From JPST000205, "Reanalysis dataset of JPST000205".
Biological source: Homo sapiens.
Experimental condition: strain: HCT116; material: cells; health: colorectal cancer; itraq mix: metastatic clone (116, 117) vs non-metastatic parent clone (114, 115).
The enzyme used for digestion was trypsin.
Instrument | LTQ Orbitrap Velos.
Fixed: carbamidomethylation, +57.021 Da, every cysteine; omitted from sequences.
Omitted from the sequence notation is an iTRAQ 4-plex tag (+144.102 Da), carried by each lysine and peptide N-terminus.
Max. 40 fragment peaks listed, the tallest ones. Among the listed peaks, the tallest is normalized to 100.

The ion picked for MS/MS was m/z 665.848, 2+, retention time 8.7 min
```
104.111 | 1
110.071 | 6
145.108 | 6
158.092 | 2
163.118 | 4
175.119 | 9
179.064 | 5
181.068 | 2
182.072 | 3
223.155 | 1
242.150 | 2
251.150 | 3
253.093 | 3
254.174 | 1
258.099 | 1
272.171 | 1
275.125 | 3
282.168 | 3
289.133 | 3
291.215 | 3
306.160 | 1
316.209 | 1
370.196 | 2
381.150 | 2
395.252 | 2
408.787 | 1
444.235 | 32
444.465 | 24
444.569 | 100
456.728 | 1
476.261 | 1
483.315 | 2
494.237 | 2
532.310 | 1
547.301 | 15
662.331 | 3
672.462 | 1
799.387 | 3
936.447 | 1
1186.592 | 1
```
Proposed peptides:
1) HLHHDAGIMR (0.99)
Molecular formula: C54[13C]3H91N20[15N]O14S; Matched intensity: 24%; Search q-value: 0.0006; Protein's organism: Homo sapiens; Neutral mass: 1329.681 Da; Stretches of unproven order: none
Fragment assignments: 547.301 [y5] | 175.119 [y1] | 110.071 [Imm-H] | 145.108 [cleaved tag] | 662.331 [y6] | 282.168 [b1] | 289.133 [y2-NH3] | 799.387 [y7] | 395.252 [b2] | 381.150 [internal HDAG] | 242.150 [internal AGI] | 158.092 [y1-NH3] | 936.447 [y8] | 476.261 [y4] | 254.174 [a1] | 456.728 [b7 2+] | 306.160 [y2] | 532.310 [b3]